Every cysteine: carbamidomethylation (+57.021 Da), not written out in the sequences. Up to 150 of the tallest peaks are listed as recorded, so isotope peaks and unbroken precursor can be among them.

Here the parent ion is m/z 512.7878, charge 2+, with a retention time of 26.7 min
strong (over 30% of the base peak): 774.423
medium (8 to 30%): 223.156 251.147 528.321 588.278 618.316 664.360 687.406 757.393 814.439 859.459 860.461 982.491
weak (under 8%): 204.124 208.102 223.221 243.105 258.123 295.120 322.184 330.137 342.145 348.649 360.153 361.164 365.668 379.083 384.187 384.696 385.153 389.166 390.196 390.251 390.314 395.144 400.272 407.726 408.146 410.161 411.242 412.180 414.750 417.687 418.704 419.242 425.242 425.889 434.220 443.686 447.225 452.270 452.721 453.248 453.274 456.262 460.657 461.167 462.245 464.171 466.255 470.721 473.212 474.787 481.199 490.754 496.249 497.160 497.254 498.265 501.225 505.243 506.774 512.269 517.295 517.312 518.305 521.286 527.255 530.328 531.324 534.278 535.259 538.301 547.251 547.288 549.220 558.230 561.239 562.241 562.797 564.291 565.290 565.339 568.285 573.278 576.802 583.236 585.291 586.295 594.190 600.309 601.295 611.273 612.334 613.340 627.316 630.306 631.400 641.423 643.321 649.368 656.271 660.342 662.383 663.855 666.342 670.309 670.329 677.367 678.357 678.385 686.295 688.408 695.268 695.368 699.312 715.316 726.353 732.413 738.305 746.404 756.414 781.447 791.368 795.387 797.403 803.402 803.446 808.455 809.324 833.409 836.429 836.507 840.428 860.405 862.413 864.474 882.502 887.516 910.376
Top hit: HLPIGGQFR
ID confidence: firm
Could also be: none in contention
Elemental formula: C47H73N15O11; Monoisotopic mass: 1023.5614 Da; Precursor error: -0.3 ppm; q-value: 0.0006; Source protein: Beta-lactamase family protein (CCNA_03183, A0A0H3CE61); Location: 173-181; Precursor neutral mass: 1023.561 Da; Stretches of unproven order: G6-Q7, F8-R9
Identified fragments:
223.156,a2
243.105,int GGQ
251.147,b2
322.184,y2
518.305,b5
547.251,y5-NH3
564.291,y5
565.290,y5+i
600.309,int PIGGQF
660.342,y6-NH3
677.367,y6
757.393,y7-NH3
774.423,y7
833.409,b8-NH3
887.516,y8

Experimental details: Sampled organism(s): Caulobacter vibrioides NA1000. Cleavage enzyme: trypsin. Which instrument? timsTOF Pro.